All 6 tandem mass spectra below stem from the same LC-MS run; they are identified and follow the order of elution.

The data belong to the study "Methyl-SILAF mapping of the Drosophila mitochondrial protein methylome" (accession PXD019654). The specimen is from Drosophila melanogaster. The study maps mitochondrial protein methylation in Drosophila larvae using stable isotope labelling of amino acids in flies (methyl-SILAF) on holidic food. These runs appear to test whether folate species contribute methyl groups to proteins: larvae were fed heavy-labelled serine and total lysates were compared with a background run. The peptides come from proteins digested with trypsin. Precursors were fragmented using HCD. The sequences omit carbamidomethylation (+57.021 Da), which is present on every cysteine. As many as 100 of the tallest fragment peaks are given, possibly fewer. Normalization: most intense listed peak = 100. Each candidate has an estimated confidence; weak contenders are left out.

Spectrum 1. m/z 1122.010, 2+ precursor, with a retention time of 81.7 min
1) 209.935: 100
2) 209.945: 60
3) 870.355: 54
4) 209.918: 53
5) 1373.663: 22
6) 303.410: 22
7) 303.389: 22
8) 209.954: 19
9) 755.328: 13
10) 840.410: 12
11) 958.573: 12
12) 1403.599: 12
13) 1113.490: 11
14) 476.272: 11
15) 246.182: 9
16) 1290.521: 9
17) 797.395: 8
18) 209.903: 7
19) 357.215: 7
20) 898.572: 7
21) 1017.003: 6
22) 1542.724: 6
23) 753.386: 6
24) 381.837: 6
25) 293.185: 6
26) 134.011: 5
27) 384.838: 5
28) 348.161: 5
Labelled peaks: b8 at 870.355 | y12 at 1373.663 | b7 at 755.328 | y7 at 840.410 | b13 at 1403.599 | parent-NH3++ at 1113.490 | y4 at 476.272 | y2 at 246.182 | b12 at 1290.521 | y3-H2O at 357.215 | y6 at 753.386
Candidate sequences:
  MSGHGREN[Deamidated]GEYALSNYTEVK [high, 90%]
Explained intensity: 32%
Measured neutral mass: 2242.005 Da

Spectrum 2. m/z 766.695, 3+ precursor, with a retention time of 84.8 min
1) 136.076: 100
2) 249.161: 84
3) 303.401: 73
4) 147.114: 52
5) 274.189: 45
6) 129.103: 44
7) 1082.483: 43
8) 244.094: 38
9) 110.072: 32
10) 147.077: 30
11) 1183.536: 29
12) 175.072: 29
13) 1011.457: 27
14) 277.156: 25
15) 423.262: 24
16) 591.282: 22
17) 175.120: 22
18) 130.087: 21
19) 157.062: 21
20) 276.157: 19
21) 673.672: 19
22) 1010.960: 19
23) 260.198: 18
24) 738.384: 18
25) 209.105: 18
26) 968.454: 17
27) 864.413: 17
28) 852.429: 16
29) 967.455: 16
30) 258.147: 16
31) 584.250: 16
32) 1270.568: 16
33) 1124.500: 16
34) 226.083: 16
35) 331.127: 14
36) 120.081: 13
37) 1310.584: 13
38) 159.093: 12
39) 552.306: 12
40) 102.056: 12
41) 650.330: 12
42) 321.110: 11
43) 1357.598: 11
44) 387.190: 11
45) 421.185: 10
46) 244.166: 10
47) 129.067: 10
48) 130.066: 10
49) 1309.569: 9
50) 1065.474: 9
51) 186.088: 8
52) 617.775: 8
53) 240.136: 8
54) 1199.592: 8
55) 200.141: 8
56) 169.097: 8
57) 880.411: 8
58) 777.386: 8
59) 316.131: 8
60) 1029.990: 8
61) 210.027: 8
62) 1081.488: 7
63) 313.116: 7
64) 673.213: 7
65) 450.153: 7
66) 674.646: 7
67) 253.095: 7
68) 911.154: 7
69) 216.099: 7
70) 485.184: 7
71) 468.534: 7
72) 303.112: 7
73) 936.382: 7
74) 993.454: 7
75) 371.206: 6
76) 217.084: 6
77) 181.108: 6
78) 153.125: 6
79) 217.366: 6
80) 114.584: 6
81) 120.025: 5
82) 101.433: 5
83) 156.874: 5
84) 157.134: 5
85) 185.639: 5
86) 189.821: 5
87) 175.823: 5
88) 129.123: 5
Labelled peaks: immonium Y at 136.076 | a2 at 249.161 | y1 at 147.114 | y1-H2O at 129.103 | immonium H at 110.072 | b17++ at 1011.457 | b2 at 277.156 | y4 at 591.282 | y1-NH3 at 130.087 | y2 at 276.157 | y17++ at 1010.960 | y7 at 864.413 | y2-H2O at 258.147 | PAHDY internal at 584.250 | y9 at 1124.500 | y11 iso1 at 1310.584 | immonium W at 159.093 | immonium E at 102.056 | y3-H2O at 387.190 | PAHD internal at 421.185 | y2-NH3++ at 130.066 | y11 at 1309.569 | y10-H2O++ at 617.775 | y6 at 777.386 | y8 at 993.454
Candidate sequences:
  IYPAHDYKGQMESSVWEEK selected as M+1 [very high, 99%]
Explained intensity: 42%
Species: Drosophila melanogaster
Measured neutral mass: 2297.063 Da (M+1 peak)

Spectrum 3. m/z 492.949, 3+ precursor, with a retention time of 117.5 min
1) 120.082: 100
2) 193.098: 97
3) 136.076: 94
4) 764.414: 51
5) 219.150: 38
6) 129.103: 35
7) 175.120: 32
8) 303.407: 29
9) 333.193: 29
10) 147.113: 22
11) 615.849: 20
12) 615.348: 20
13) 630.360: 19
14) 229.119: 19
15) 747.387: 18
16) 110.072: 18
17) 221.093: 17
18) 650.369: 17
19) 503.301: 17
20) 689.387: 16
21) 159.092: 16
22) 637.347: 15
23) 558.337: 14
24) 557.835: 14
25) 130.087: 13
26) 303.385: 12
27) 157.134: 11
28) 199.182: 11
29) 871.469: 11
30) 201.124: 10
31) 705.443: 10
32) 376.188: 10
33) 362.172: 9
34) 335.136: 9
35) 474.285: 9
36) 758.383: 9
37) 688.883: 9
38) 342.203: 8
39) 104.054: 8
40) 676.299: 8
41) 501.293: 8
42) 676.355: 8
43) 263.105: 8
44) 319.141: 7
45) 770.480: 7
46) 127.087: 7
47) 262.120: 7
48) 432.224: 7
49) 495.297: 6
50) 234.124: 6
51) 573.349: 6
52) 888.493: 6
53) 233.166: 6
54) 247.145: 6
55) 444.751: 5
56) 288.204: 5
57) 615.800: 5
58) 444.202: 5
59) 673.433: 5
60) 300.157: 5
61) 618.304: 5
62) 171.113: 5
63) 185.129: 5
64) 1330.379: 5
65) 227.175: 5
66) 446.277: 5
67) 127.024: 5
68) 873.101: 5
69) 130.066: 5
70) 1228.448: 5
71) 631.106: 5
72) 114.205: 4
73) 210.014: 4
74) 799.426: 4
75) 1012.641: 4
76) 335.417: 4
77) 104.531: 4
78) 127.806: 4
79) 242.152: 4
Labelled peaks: immonium F at 120.082 | a2 at 219.150 | y1 at 175.120 | y10++ iso1 at 615.849 | y10++ at 615.348 | y11++ iso1 at 689.387 | y9++ iso1 at 558.337 | y9++ at 557.835 | y7-NH3 at 871.469 | FDL internal at 376.188 | b3 at 362.172 | y6-NH3 at 758.383 | y11++ at 688.883 | DLI internal at 342.203 | y8++ at 501.293 | y4 at 573.349 | y7 at 888.493 | b2 at 247.145 | y7++ at 444.751
Candidate sequences:
  VFDLIISDEIRR selected as M+1 [very high, 98%]
Explained intensity: 30%
Species: Drosophila melanogaster
Measured neutral mass: 1475.825 Da (M+1 peak)

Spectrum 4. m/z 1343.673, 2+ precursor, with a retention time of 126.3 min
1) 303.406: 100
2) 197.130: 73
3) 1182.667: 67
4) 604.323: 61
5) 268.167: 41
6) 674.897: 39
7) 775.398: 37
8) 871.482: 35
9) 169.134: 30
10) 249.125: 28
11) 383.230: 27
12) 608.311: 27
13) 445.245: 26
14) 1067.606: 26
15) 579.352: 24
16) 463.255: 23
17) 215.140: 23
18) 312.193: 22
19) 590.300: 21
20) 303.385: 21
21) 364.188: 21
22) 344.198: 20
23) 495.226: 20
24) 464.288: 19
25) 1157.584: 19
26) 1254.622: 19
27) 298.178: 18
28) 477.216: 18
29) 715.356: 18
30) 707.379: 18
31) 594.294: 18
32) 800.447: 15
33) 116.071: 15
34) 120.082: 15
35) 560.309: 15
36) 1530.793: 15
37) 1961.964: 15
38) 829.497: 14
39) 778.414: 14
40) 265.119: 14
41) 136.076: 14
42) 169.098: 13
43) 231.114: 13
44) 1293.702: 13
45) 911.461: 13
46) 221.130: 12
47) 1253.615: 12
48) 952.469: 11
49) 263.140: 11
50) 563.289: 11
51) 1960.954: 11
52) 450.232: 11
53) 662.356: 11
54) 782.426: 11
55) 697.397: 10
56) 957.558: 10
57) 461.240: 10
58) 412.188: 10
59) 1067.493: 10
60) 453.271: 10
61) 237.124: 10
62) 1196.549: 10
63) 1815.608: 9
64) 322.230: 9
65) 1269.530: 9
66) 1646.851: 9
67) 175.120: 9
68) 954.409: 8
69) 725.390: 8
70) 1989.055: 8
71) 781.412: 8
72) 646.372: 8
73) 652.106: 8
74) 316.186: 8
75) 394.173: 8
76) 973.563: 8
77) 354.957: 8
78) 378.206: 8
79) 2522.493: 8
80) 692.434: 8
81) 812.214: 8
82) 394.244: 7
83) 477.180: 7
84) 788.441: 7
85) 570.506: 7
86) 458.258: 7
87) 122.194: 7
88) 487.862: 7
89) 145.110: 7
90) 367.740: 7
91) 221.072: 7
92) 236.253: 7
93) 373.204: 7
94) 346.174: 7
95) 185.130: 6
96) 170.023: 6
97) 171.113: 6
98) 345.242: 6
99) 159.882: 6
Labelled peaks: y2-H2O at 197.130 | y12 at 1182.667 | PQGAHL internal at 604.323 | PVA internal at 268.167 | b2 at 249.125 | y4 at 383.230 | b5-H2O at 608.311 | b4-H2O at 445.245 | y6 at 579.352 | b4 at 463.255 | y2 at 215.140 | y3 at 312.193 | TYV internal at 364.188 | b3-H2O at 344.198 | PVAPV internal at 464.288 | TIT-H2O internal at 298.178 | b6-H2O at 707.379 | y1 at 116.071 | immonium F at 120.082 | y19 iso1 at 1961.964 | y8 at 829.497 | b7-H2O at 778.414 | immonium Y at 136.076 | b2-H2O at 231.114 | y13-NH3 at 1293.702 | b8 at 911.461 | a2 at 221.130 | y19 at 1960.954 | a6 at 697.397 | y10 at 957.558 | b6 at 725.390 | TIT internal at 316.186 | ITY internal at 378.206 | y7 at 692.434
Candidate sequences:
  FTITYVADEN[Deamidated]GYQPQGAHLPVAPVP selected as M+1 [high, 90%]
Explained intensity: 46%
Species: Drosophila melanogaster
Measured neutral mass: 2685.331 Da (M+1 peak)

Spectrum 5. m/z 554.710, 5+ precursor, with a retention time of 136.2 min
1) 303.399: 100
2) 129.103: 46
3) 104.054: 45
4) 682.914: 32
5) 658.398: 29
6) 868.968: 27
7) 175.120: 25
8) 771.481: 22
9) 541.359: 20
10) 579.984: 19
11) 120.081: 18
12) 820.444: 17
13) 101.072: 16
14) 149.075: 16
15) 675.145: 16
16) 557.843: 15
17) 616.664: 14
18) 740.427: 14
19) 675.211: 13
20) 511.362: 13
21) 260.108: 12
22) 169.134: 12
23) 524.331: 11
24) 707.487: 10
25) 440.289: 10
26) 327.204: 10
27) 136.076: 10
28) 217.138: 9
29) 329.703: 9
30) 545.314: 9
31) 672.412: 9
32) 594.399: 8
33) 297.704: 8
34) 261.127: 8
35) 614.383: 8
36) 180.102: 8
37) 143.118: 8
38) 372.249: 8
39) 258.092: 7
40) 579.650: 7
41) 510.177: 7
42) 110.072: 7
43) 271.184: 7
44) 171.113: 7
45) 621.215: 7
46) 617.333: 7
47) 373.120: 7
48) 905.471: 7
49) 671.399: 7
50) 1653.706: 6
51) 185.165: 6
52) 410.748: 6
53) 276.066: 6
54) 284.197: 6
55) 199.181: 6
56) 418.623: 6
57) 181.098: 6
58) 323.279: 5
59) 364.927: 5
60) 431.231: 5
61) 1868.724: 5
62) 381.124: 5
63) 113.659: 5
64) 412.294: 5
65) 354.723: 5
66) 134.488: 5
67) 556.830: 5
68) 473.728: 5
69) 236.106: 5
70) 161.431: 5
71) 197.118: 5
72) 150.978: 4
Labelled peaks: immonium M at 104.054 | y11++ at 682.914 | b6 at 658.398 | y14++ at 868.968 | y1 at 175.120 | b7 at 771.481 | y4 at 541.359 | y14+++ iso1 at 579.984 | immonium F at 120.081 | y13++ at 820.444 | immonium Q at 101.072 | y9++ at 557.843 | y12++ at 740.427 | b5 at 511.362 | y4-NH3 at 524.331 | b7-CH4SO at 707.487 | b6++ at 329.703 | b6-CH4SO at 594.399 | y10++ at 614.383 | y14+++ at 579.650 | PCDH internal at 510.177 | immonium H at 110.072 | y4++ at 271.184 | PCD internal at 373.120 | y5-NH3 at 671.399 | GIL internal at 284.197 | GILM[Oxidation] internal at 431.231 | KGIL internal at 412.294
Candidate sequences:
  VKGILM[Oxidation]LMQPCDHIIEIAFPLRR selected as M+3 [very high, 98%]
Explained intensity: 47%
Species: Drosophila melanogaster
Measured neutral mass: 2768.514 Da (M+3 peak)

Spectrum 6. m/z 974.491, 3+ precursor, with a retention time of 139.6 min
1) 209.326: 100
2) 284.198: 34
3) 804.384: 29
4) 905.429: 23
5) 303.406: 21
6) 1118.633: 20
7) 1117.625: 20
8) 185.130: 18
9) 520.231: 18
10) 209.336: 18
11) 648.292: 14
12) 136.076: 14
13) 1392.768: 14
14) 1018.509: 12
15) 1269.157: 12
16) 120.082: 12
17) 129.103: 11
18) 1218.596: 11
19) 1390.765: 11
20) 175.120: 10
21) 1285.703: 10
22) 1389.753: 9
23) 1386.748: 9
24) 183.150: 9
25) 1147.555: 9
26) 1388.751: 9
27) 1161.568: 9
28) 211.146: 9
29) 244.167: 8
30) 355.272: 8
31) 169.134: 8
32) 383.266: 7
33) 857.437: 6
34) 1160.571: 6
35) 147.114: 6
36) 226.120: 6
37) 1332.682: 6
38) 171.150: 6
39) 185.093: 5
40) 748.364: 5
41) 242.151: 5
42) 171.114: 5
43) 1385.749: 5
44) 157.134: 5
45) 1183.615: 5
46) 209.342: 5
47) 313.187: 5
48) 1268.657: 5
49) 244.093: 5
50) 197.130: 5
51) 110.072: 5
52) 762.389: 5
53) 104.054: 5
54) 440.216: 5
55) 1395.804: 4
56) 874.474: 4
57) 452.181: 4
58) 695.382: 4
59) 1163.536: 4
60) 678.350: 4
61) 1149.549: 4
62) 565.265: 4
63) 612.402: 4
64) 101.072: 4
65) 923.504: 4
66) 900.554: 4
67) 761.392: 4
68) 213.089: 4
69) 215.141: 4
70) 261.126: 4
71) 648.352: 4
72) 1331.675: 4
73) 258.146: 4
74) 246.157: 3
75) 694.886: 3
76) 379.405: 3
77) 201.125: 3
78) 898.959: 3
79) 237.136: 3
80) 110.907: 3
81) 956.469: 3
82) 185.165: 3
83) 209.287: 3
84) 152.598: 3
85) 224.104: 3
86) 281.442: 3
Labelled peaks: VLA internal at 284.198 | y8 at 804.384 | y9 at 905.429 | y5 at 520.231 | y6 at 648.292 | immonium Y at 136.076 | y10 at 1018.509 | y12 at 1218.596 | y1 at 175.120 | y11 at 1147.555 | b10 iso1 at 1161.568 | b7 at 857.437 | b10 at 1160.571 | y13 iso1 at 1332.682 | immonium H at 110.072 | immonium M at 104.054 | immonium Q at 101.072 | y13 at 1331.675 | TGV internal at 258.146 | y2 at 246.157 | b2 at 237.136
Candidate sequences:
  VHGWTYLM[Oxidation]GVSPSGVLAELTGVQGGCAR selected as M+3 [high, 90%]
Explained intensity: 30%
Measured neutral mass: 2920.451 Da (M+3 peak)